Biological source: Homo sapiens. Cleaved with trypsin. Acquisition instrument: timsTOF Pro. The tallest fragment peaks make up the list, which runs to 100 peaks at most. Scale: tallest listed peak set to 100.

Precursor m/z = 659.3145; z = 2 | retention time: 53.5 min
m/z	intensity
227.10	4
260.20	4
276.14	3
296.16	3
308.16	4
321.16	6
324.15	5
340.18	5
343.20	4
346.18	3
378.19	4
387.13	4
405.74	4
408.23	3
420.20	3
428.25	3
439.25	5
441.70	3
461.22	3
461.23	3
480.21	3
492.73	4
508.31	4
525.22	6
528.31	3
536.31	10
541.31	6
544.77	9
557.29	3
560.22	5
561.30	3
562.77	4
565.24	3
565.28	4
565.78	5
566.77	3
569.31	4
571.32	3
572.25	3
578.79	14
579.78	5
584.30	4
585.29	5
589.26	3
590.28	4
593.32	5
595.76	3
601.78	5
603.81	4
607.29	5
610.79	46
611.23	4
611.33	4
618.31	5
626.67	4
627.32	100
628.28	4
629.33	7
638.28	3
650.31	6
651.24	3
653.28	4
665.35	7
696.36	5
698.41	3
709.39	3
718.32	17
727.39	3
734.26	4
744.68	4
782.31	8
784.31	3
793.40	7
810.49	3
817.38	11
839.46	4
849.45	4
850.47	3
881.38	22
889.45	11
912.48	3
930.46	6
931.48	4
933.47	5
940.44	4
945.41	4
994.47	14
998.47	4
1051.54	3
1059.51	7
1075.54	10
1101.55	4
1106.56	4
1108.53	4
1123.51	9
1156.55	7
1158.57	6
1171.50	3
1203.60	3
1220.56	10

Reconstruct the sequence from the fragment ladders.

The uncharged mass of the precursor at m/z 659.3145 (2+) is 1316.614 Da.

y series, C-terminal end first, starting from the mass of water plus a proton (19.018):
y2 321.16: +302.14 = a gap that may be C(+71.04) + K (this step gives no order)
y3 378.19: +57.03 = G
y4 525.22: +147.03 = M(+15.99)
y5 653.28: +128.06 = Q
y6 782.31: +129.03 = E
y7 881.38: +99.07 = V
y8 994.47: +113.09 = L/I
y9 1123.51: +129.04 = E
y10 1220.56: +97.05 = P
How far from the last y ion to MH+? 97.06 = P

b ions in order from the N-terminus, measured from a proton (1.007):
b 324.15: +323.14 = a gap that may be H + W (this step gives no order)
b 536.31: +212.16 = a gap that may be L/I + V (this step gives no order)
b 665.35: +129.04 = E
b 793.40: +128.05 = Q
b 940.44: +147.04 = M(+15.99)
b 1171.50: +231.06 = a gap that may be C(+71.04) + G (this step gives no order)
Difference between MH+ less water and the last b ion: 128.11 = K

From b 1171.50, y 321.16 and the neutral mass: 174.03 = C(+71.04)

The matching peptide is PPEIVEQM[Oxidation]GC[Propionamide]K; 1316.610 Da is its calculated mass. The masses do not tell L from I, so that choice is not read from the ladders.

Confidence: 0.99
Ion assignments:
m/z 296.16: a(3)
m/z 321.16: y(2)
m/z 324.15: b(3)
m/z 340.18: int(PEI)
m/z 378.19: y(3)
m/z 439.25: int(PEIV)
m/z 461.22: y(4)-CH4SO
m/z 508.31: a(5)
m/z 525.22: y(4)
m/z 536.31: b(5)
m/z 578.79: y(10)-CH4SO²⁺
m/z 601.78: y(10)-H2O²⁺
m/z 610.79: y(10)²⁺
m/z 627.32: parent-CH4SO²⁺
m/z 650.31: parent-H2O²⁺
m/z 653.28: y(5)
m/z 665.35: b(6)
m/z 696.36: int(PEIVEQ)
m/z 718.32: y(6)-CH4SO
m/z 782.31: y(6)
m/z 793.40: b(7)
m/z 817.38: y(7)-CH4SO
m/z 881.38: y(7)
m/z 933.47: b(9)-CH4SO
m/z 940.44: b(8)
m/z 994.47: y(8)
m/z 1059.51: y(9)-CH4SO
m/z 1123.51: y(9)
m/z 1171.50: b(10)
m/z 1220.56: y(10)